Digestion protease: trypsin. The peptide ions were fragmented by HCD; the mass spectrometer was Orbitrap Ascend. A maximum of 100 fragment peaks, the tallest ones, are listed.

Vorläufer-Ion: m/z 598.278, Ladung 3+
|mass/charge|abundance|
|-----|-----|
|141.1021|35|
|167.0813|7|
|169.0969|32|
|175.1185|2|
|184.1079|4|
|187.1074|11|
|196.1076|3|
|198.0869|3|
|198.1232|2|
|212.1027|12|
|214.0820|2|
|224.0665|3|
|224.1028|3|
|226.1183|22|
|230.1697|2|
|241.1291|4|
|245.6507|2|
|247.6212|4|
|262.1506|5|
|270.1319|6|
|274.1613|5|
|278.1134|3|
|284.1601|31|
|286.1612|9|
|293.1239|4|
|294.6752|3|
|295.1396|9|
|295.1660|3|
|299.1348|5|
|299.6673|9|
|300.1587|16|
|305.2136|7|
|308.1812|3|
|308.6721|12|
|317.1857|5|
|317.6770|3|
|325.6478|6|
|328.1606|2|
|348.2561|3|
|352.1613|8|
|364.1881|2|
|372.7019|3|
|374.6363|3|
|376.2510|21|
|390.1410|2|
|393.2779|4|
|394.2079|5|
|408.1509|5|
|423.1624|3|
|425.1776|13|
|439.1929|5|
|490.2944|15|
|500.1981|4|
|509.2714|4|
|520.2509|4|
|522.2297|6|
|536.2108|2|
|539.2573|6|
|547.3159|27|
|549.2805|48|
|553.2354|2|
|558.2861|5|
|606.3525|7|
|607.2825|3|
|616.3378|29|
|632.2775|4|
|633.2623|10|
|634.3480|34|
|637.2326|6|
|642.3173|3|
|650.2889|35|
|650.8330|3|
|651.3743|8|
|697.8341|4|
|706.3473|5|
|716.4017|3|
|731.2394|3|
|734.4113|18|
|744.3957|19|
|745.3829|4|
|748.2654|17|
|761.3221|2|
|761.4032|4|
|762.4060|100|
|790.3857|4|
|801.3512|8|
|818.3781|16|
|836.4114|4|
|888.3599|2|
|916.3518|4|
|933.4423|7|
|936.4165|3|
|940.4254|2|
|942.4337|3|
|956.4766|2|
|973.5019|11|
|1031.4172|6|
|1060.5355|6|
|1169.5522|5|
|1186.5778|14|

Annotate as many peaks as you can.
187.1074 = y2 +AP, 284.1601 = y3 +P, 509.2714 = y5 +PQ, 1031.4172 = y10, 376.2510 = b1 +(tmtpro)-A, 490.2944 = b2 +N, 547.3159 = b3 +G, 634.3480 = b4 +S, 762.4060 = b5 +Q, 973.5019 = b7 +PN, 1060.5355 = b8 +S, 169.0969 = y2-H2O, 394.2079 = y4-H2O, 916.3518 = y9-H2O, 933.4423 = y10-H3PO4, 616.3378 = b4-H2O, 744.3957 = b5-H2O, 745.3829 = b5-NH3, 956.4766 = b7-NH3, 1186.5778 = b10-H3PO4, 348.2561 = a1, 606.3525 = a4, 734.4113 = a5, 299.1348 = int. PNS, 305.2136 = intact tag

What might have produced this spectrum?
(tmtpro)-ANGSQPNSGS(ph)PQPAP (confident)

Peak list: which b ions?
b1, b2, b3, b4, b5, b7 and b8.

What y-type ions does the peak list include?
y2, y3, y5 and y10.